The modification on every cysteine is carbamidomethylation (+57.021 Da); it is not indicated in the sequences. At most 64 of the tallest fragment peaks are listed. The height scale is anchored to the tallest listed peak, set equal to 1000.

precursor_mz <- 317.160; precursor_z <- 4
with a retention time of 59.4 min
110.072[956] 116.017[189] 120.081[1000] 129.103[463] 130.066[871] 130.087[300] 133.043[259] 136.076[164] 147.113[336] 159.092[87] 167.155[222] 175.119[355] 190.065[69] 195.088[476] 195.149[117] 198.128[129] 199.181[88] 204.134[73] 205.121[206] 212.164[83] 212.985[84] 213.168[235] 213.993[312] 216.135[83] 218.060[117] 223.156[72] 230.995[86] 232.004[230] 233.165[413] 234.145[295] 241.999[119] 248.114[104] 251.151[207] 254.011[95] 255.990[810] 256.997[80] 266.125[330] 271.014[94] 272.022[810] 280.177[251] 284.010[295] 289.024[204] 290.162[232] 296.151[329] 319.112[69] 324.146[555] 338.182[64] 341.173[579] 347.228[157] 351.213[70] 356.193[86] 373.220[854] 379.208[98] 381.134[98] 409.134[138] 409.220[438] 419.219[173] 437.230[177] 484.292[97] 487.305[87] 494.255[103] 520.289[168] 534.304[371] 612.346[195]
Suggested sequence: HWIGCGAHLSK (confident, 99%)
Mods: only the fixed ones; Formula: C56H84N18O14S; Theoretical neutral mass: 1264.6135 Da; Protein: Small ribosomal subunit protein bS16m (MRPS16, Q9Y3D3); Observed mass: 1264.611 Da; Order not fixed by the main ion series: H1-W2, G6-A7
Interpreted peaks: 110.072 [imm H] | 129.103 [y1-18] | 130.087 [y1-17] | 133.043 [imm C(cam)] | 147.113 [y1] | 159.092 [imm W] | 216.135 [y2-18] | 234.145 [y2] | 266.125 [int GAH] | 296.151 [a2] | 324.146 [b2] | 338.182 [int HLS] | 347.228 [y3] | 379.208 [int GAHL] | 409.220 [int AHLS] | 419.219 [b3-18] | 437.230 [b3] | 484.292 [y4] | 494.255 [b4] | 612.346 [y6]

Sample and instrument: In terms of species, the sample is from Homo sapiens. enzyme=trypsin. Ions fragmented via HCD.